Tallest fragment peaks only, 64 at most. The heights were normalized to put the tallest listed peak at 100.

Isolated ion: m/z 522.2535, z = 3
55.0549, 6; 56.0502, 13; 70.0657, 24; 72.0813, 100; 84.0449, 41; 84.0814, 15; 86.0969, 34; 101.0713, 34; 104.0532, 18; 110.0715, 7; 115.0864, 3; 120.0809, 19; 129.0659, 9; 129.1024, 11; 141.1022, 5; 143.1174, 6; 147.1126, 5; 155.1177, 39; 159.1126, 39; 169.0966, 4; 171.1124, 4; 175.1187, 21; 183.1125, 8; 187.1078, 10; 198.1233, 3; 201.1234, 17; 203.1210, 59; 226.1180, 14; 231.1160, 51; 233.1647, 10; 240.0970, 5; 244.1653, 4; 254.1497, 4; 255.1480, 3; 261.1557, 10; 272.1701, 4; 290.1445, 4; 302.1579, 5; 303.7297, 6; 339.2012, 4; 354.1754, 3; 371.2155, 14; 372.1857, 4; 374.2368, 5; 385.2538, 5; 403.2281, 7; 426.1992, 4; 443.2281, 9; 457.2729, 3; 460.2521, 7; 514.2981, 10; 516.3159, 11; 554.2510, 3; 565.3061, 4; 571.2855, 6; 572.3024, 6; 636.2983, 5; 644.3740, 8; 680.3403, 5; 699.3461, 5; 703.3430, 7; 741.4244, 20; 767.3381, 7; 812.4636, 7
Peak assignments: 72.0813 is imm V | 84.0449 is imm E-H2O | 84.0814 is imm K-NH3 | 86.0969 is imm L/I | 101.0713 is imm Q | 104.0532 is imm M | 129.1024 is y1-H2O | 147.1126 is y1 | 187.1078 is y2-NH3 | 226.1180 is b2-NH3 | 261.1557 is y3 | 354.1754 is b3-H2O | 372.1857 is b3 | 374.2368 is y4 | 426.1992 is b4-NH3 | 443.2281 is b4 | 457.2729 is y5-CH4SO | 554.2510 is b5-NH3 | 571.2855 is b5 | 572.3024 is y6-CH4SO | 636.2983 is y6 | 699.3461 is b6 | 703.3430 is y7-CH4SO | 767.3381 is y7
Suggested sequence: KNEAQQVMDM[+15.9949]LGGK
Confidence in the match: 90%
Not ruled out: KNEAQQVM[+15.9949]DMLGGK (5%)
These differ only in where the modification sits.
Modified residues: oxidation on M10
Chemical formula: C63H109N19O23S2
Calculated mass: 1563.7385 Da
Precursor error: +0.1 ppm
Share of listed intensity explained: 43%
Cleavages seen: 9 of 13
Protein's organism: Fructobacillus tropaeoli
Observed mass: 1563.739 Da
Order not shown by the fragments: K1-E3, D9-M10

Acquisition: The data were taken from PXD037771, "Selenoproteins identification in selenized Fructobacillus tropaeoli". The sample derives from Fructobacillus tropaeoli. The sample: strain: CRL 2034; material: cell-free extract; medium: MRSf; time: 24 h growth; extract: size-exclusion chromatography selenium peak fraction, trypsin digest. Protease: trypsin. Mass spectrometer Q Exactive HF, fragmentation HCD.